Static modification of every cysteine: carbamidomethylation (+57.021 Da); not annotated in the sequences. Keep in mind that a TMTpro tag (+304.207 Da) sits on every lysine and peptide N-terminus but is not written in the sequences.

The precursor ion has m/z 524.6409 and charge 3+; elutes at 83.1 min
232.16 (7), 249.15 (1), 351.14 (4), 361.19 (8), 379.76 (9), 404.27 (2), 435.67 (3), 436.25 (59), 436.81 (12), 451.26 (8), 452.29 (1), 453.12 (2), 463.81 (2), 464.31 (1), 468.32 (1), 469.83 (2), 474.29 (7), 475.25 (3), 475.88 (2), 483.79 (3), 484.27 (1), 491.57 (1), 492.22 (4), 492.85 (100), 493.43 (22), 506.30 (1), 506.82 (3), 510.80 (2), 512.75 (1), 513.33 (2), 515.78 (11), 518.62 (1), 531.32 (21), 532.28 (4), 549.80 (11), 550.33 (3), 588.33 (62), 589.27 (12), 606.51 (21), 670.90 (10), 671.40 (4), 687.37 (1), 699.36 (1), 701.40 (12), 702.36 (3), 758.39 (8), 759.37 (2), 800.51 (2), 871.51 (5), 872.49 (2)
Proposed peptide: VPADALLGGIEGR [almost certain]
PTMs: only the fixed ones
Formula: C63[13C]7H119N17[15N]2O21
Error: +0.3 ppm
Explained intensity: 79%
Protein: Butyryl-CoA dehydrogenase (KY5_1013, A0A291Q2Q9)
Organism: Streptomyces formicae
Matched peaks: [(232.16, "y2"), (351.14, "y7++"), (361.19, "y3"), (379.76, "b5++"), (436.25, "b6++"), (474.29, "y4"), (483.79, "b7-H2O++"), (492.85, "b7++"), (531.32, "y5"), (532.28, "y5 isotope"), (549.80, "b9++"), (588.33, "y6"), (589.27, "y6 isotope"), (606.51, "b10++"), (670.90, "b11++"), (701.40, "y7"), (702.36, "y7 isotope"), (758.39, "b5"), (759.37, "b5 isotope"), (871.51, "b6"), (872.49, "b6 isotope")]

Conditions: The biological source of the sample is Streptomyces formicae. Sample conditions: material: whole-cell biomass; medium: SFM agar; time: 5 days growth. Digestion: trypsin. Acquisition details: instrument Orbitrap Eclipse, fragmentation CID. Fragments were measured at unit resolution, so match them within 0.5 m/z.